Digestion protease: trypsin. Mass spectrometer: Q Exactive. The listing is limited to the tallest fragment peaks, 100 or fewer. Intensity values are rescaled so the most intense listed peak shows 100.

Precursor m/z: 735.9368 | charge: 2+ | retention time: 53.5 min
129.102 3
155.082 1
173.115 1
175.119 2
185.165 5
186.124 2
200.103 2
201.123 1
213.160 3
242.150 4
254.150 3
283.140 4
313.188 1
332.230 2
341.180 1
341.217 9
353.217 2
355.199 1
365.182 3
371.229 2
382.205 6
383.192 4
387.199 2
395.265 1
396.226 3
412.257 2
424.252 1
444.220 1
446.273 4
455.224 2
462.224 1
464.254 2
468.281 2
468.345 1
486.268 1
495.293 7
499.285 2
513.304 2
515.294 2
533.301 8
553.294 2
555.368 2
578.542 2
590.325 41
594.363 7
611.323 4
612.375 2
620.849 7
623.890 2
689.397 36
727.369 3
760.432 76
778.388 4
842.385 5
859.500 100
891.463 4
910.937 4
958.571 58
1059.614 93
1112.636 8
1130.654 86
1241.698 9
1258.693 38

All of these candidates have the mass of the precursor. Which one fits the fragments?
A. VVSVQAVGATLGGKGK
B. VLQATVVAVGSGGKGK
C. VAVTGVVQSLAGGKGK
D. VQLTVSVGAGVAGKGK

VLQATVVAVGSGGKGK, option B. Ion types: b and y; matched: 4 for A, 15 for B, 3 for C and 3 for D.

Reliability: secure, 99%
Peak assignments: 129.102 [y1-18]; 185.165 [a2]; 186.124 [y2-18]; 200.103 [int QA]; 201.123 [int TV]; 213.160 [b2]; 242.150 [int LQ]; 313.188 [int LQA]; 332.230 [y3]; 341.217 [b3]; 371.229 [int ATVV]; 412.257 [b4]; 446.273 [y5]; 495.293 [b5-18]; 513.304 [b5]; 515.294 [y6-18]; 533.301 [y6]; 590.325 [y7]; 594.363 [b6-18]; 612.375 [b6]; 620.849 [y14-18^2]; 689.397 [y8]; 760.432 [y9]; 859.500 [y10]; 958.571 [y11]; 1059.614 [y12]; 1112.636 [y13-18]; 1130.654 [y13]; 1241.698 [y14-17]